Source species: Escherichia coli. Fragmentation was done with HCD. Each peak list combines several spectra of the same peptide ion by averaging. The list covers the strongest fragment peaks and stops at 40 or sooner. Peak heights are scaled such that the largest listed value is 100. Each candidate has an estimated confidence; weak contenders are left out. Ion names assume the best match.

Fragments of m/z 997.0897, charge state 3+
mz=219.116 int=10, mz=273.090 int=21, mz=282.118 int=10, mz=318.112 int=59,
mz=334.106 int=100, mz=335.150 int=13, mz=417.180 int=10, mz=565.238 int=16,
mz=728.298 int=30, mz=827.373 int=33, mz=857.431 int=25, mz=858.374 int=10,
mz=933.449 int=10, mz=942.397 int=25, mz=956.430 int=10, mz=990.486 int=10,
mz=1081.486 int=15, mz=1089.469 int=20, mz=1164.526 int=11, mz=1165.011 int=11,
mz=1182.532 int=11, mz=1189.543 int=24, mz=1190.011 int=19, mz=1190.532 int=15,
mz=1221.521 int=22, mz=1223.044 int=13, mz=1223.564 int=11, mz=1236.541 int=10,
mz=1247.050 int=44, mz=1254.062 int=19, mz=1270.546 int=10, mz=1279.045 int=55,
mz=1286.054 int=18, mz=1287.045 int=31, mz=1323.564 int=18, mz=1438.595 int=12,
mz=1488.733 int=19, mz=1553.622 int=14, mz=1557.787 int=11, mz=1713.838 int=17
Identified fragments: y2 +C[Carbamidomethyl]R 335.15, y4 +TE 565.24, y5 +Y 728.30, y6 +V 827.37, y7 +D 942.40, y8 +F 1089.47, y9 +F 1236.54, y10 +S 1323.56, y11 +N[Deamidated] 1438.60, y12 +D 1553.62, y19++ 1165.01, y21++ +PM[Oxidation] 1287.05, b3 +DAM 318.11, b4 +V 417.18
Putative IDs:
* DAMVPM[Oxidation]GGLLC[Carbamidomethyl]M[Oxidation]KDN[Deamidated]SFFDVYTEC[Carbamidomethyl]R (prob. 80%)
* DAM[Oxidation]VPMGGLLC[Carbamidomethyl]M[Oxidation]KDN[Deamidated]SFFDVYTEC[Carbamidomethyl]R (prob. 15%)